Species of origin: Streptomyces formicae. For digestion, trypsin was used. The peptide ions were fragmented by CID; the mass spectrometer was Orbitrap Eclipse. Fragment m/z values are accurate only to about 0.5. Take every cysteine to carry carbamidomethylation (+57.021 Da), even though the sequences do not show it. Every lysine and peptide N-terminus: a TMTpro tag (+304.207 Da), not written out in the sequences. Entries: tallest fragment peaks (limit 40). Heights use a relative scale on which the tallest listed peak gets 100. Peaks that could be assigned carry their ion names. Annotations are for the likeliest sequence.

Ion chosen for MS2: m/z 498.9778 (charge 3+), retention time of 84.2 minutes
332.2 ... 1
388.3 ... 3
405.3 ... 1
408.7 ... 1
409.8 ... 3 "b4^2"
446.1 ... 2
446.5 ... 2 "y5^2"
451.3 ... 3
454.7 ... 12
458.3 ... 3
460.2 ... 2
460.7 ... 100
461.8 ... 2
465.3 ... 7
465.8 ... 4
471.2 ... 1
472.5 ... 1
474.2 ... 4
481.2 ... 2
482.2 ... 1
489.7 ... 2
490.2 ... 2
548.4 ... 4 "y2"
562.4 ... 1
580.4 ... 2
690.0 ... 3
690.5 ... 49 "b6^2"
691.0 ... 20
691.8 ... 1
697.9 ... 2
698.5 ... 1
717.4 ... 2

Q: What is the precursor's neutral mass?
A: From (m/z − 1.00728) × 3 we get 1493.912 Da.

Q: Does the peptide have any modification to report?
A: The answer is no.

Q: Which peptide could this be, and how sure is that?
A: LWLTEKP
Probability: 99%

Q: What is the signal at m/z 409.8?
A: m/z 409.8 is identified as b4^2, representing the first 4 residues (LWLT), charge 2+.

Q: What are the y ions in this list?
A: y2 and y5.

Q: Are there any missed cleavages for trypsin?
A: No missed sites.

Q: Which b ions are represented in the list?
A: b4 and b6.